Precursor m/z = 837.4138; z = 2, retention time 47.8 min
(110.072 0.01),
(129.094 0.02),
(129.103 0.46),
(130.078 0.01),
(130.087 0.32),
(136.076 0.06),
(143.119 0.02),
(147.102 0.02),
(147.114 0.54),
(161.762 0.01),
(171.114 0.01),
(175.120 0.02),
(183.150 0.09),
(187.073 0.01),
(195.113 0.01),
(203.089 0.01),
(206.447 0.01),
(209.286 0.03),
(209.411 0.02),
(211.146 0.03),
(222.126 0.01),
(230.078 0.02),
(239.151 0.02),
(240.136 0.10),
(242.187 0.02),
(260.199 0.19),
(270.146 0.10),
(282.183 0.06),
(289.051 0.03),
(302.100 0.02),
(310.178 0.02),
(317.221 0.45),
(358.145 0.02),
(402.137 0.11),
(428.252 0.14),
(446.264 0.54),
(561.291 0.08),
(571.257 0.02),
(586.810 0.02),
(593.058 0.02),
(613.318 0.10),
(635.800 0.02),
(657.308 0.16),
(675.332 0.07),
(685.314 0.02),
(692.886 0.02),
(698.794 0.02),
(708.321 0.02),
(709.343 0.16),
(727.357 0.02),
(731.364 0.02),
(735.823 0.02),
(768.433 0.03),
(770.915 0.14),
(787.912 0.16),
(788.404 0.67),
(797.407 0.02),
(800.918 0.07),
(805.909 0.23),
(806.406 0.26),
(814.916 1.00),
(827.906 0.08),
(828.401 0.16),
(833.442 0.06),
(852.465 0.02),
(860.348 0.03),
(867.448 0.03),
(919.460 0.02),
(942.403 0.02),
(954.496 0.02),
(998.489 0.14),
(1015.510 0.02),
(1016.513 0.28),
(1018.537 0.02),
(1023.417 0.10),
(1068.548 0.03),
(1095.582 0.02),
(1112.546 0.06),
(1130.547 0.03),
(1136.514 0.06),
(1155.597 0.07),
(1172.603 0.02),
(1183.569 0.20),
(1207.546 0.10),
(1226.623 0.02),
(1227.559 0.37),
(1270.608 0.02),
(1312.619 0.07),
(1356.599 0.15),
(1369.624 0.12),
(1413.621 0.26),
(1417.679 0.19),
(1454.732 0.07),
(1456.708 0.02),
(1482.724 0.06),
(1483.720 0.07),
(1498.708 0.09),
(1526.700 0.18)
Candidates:
1. [Acetyl]-SC[Carbamidomethyl]LVRPLMNDEGLK, 90%
PTMs: acetylation on the N-terminus and carbamidomethylation on C2; Elemental formula: C70H120N20O23S2; Precursor error: -8.7 ppm; Matched intensity: 34%; From protein: Aldehyde dehydrogenase, dimeric NADP-preferring (ALDH3A1, P30838); Species: Homo sapiens; Precursor neutral mass: 1672.813 Da; Order not fixed by the main ion series: S1-C2, L3-V4, L7-M8
Assigned peaks: y1-18 (129.103), y1-17 (130.087), y1 (147.114), y2-18 (242.187), y2 (260.199), int. DEG (302.100), y3 (317.221), y4-18 (428.252), y4 (446.264), y5 (561.291), int. PLMND (571.257), y10^2 (586.810), y6 (675.332), y12^2 (692.886), y8 (919.460), y9-18 (998.489), y9 (1016.513), y10-17 (1155.597), y10 (1172.603)

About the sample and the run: The specimen is from Homo sapiens. The digest was prepared with trypsin. Tandem mass spectra were obtained by HCD.